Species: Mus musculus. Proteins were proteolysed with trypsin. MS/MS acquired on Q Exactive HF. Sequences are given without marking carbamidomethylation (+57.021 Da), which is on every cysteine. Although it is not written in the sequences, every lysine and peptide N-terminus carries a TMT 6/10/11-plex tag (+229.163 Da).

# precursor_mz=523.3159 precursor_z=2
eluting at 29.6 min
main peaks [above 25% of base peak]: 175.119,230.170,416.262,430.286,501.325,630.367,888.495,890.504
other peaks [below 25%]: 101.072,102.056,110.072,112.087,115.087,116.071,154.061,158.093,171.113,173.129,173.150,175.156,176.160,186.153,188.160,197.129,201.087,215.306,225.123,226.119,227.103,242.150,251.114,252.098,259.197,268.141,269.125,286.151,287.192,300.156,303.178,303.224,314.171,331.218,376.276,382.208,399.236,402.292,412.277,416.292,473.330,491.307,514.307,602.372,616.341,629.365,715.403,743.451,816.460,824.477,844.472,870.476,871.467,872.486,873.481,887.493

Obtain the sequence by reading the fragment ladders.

The precursor ion (m/z 523.3159, charge 2+) has a neutral mass of 1044.617 Da.

The y ladder begins at 19.018 (water plus a proton) and is read from the C-terminus:
y1 175.119: +156.101 = R
y2 303.178: +128.059 = Q
y3 416.262: +113.084 = L/I
y5 616.341: +200.079 = a gap (could be A + E, in either order)
What remains between the final y ion and the whole peptide (MH+)? 429.28 = a gap (could be L/I + S, or T + V, after taking off the terminal +229.16, in either order)

From the N-terminus, the b series, with one proton (1.007) as its origin:
b1 331.218: +330.211 = T with the terminal +229.16
b2 430.286: +99.068 = V
b3 501.325: +71.039 = A
b4 630.367: +129.042 = E
b5 743.451: +113.084 = L/I
Gap from the last b ion to MH+ - H2O: 284.16 = a gap (could be Q + R, in either order)

Match: TVAELQR, calculated mass 1044.613 Da. These steps cannot tell L from I.

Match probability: 99%
Interpreted peaks: 175.12 = y1, 303.18 = y2, 416.26 = y3, 616.34 = y5, 331.22 = b1, 430.29 = b2, 501.33 = b3, 630.37 = b4, 743.45 = b5, 158.09 = y1-NH3, 286.15 = y2-NH3, 399.24 = y3-NH3, 412.28 = b2-H2O, 303.22 = a1, 402.29 = a2, 473.33 = a3, 602.37 = a4, 514.31 = prec-H2O 2+, 171.11 = int. VA, 201.09 = int. AE, 242.15 = int. LQ, 300.16 = int. VAE, 314.17 = int. AEL, 101.07 = immonium Q, 102.06 = immonium E, 112.09 = immonium R-NH3, 230.17 = cleaved tag